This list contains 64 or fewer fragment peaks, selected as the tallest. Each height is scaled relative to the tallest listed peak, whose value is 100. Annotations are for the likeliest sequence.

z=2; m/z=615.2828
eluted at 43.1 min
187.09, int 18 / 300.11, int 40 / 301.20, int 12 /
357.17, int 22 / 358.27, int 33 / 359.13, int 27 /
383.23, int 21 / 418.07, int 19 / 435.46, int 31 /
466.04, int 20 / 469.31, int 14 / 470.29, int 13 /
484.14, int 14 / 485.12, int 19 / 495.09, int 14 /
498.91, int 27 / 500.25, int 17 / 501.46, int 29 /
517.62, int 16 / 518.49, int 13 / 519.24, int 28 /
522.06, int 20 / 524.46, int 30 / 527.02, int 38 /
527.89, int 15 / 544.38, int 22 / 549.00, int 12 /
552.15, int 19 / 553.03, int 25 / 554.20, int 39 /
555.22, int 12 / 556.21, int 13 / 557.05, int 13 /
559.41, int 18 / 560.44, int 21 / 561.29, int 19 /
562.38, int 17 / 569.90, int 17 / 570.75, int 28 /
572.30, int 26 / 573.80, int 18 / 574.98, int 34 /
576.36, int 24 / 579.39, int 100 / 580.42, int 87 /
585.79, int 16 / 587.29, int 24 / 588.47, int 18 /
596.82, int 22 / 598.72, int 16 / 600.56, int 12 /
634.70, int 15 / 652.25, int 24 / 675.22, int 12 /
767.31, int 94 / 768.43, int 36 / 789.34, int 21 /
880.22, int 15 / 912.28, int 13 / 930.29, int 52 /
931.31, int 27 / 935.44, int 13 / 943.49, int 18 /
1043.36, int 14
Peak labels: none
Sequence: no confident match
Observed mass: 1228.551 Da

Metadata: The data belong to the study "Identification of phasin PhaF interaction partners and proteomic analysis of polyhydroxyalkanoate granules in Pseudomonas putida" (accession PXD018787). The sample analysed here came from Pseudomonas putida KT2440. Digestion protease: trypsin. MS instrument: LTQ Orbitrap Velos | fragmentation: CID. MS2 resolution: low (0.5 m/z tolerance).